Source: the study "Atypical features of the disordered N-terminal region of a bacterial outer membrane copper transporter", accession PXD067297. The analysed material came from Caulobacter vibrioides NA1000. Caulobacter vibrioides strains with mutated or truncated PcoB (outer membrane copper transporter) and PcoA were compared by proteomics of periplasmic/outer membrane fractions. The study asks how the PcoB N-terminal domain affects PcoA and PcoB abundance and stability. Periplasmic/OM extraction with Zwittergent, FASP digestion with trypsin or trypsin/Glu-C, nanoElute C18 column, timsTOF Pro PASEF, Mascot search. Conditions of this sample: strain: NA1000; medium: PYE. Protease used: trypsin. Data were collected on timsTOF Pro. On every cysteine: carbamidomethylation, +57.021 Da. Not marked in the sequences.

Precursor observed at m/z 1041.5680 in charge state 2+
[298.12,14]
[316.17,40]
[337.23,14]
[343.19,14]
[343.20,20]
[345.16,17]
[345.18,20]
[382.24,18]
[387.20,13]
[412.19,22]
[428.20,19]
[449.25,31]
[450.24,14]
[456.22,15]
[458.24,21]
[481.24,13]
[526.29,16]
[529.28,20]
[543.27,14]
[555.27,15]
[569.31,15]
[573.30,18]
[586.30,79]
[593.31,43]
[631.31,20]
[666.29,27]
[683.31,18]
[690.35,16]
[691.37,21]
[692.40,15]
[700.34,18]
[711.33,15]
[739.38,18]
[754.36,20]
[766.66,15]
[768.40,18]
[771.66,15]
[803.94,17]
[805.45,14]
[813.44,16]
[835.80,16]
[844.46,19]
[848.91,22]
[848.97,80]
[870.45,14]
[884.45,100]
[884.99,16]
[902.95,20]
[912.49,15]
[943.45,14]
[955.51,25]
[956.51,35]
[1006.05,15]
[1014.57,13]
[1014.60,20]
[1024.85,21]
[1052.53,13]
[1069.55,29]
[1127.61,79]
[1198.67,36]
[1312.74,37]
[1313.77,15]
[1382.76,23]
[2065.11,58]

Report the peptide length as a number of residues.
It contains 20 residues.

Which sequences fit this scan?
ALMAAQNAIANPLLDEVSLK (0.99)

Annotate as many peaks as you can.
884.45: b9
1127.61: y10
586.30: b6
316.17: b3
1198.67: y11
1069.55: b11
955.51: b10
458.24: b5
754.36: b8-NH3
683.31: b7-NH3
700.34: b7
803.94: y15-H2O++
690.35: y6
1006.05: y19++
387.20: b4
1052.53: b11-NH3